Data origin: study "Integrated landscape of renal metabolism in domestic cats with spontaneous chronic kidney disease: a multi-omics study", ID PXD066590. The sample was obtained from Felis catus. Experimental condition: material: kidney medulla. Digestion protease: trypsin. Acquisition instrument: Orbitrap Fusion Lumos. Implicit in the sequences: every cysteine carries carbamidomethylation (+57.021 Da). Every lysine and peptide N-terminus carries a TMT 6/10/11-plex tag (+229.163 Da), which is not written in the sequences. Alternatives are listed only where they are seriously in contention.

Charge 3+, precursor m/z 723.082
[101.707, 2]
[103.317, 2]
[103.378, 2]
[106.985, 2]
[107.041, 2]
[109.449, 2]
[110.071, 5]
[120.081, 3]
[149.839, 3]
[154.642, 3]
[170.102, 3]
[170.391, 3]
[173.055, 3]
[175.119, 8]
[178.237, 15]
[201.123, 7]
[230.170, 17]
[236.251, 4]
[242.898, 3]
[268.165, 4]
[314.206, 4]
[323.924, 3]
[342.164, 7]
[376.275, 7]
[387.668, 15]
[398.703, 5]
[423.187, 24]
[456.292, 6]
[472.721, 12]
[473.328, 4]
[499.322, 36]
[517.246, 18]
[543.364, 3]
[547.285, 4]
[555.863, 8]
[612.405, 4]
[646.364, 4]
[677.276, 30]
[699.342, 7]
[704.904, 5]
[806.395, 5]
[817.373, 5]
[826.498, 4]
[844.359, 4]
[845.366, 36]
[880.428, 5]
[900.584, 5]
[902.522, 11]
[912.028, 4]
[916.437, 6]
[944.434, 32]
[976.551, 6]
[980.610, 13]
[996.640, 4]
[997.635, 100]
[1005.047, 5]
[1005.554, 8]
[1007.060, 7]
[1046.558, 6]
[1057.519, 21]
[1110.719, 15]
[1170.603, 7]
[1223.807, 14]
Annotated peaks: internal GD = 173.055; y1 = 175.119; whole tag = 230.170; internal PAV = 268.165; y4 = 456.292; y7++ = 499.322; b3 = 517.246; y8++ = 555.863; y9++ = 612.405; b4 = 677.276; a6 = 817.373; b6 = 845.366; y6 = 900.584; y15++ = 912.028; a7 = 916.437; b7 = 944.434; y7-NH3 = 980.610; y7 = 997.635; b8 = 1057.519; y8 = 1110.719; b9 = 1170.603; y9 = 1223.807
Likeliest peptide: DGDCPAVLIPSKPLAR (99%)
Molecular formula: C90[13C]8H165N23[15N]2O27S
Theoretical neutral mass: 2166.2237 Da
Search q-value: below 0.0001
Source protein: Choline transporter-like protein (SLC44A2, A0ABI8AKK4)
Position in protein: 155-170
Order taken from the database: G2-D3, P5-A6, S11-K12, P13-A15